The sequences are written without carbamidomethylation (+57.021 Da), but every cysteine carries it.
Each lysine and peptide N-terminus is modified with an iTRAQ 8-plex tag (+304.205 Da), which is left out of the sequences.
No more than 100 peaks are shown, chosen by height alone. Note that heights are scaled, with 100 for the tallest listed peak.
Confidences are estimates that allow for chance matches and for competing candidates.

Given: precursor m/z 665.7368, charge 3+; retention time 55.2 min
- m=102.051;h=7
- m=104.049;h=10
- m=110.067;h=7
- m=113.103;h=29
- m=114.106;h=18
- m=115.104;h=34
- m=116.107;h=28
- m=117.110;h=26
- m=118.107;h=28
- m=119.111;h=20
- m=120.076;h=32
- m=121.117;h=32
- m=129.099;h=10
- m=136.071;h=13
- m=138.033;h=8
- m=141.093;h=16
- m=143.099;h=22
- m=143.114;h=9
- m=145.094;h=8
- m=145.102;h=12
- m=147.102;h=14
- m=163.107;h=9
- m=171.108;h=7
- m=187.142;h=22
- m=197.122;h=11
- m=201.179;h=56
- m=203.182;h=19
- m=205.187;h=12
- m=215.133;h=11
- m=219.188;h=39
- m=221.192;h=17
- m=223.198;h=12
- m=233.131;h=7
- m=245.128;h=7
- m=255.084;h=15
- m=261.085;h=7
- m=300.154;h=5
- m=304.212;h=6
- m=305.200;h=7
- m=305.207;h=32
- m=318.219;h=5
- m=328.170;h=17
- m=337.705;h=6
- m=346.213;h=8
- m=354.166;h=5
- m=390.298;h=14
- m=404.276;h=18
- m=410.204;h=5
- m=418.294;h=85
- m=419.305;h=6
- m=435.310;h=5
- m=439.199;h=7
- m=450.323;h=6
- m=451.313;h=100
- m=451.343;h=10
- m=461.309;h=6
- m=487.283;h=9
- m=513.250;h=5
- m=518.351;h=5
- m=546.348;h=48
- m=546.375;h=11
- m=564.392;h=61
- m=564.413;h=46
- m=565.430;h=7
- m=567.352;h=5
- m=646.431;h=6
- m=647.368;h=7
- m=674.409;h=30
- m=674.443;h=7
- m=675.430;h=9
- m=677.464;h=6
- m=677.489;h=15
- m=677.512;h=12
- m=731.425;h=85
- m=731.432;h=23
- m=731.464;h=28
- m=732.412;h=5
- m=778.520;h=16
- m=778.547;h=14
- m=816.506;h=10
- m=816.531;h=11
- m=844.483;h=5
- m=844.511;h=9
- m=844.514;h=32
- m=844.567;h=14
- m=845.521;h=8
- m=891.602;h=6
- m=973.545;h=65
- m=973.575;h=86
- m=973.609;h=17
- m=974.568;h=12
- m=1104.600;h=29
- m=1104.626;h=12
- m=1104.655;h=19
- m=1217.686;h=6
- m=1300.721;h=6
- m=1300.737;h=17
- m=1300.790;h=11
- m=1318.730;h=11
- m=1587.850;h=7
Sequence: LQQGIEMLTILK
Posterior probability: 99%
Other contenders: none in contention
Mass error: -8.7 ppm | Matched intensity: 45% | Bond coverage: 11 of 11 | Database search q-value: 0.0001 | Measured neutral mass: 1994.189 Da
Peaks accounted for: 451.31 y1, 564.39 y2, 677.49 y3, 778.55 y4, 891.60 y5, 418.29 b1, 546.35 b2, 674.41 b3, 731.43 b4, 844.51 b5, 973.58 b6, 1104.60 b7, 1217.69 b8, 1318.73 b9, 567.35 y7-H2O++, 1300.72 b9-H2O, 390.30 a1, 518.35 a2, 646.43 a3, 300.15 internal GIE, 104.05 imm(M), 113.10 reporter, 114.11 reporter, 115.10 reporter, 116.11 reporter, 117.11 reporter, 118.11 reporter, 119.11 reporter, 121.12 reporter, 845.52 b5 isotope

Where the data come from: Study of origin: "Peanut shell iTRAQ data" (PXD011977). Organism(s): Arachis hypogaea. Experimental condition: run type: fraction series; material: shell; extract: high-pH reversed-phase peptide fraction; itraq channels: mixed treatment conditions. The proteins were cleaved with trypsin. MS used: TripleTOF 5600.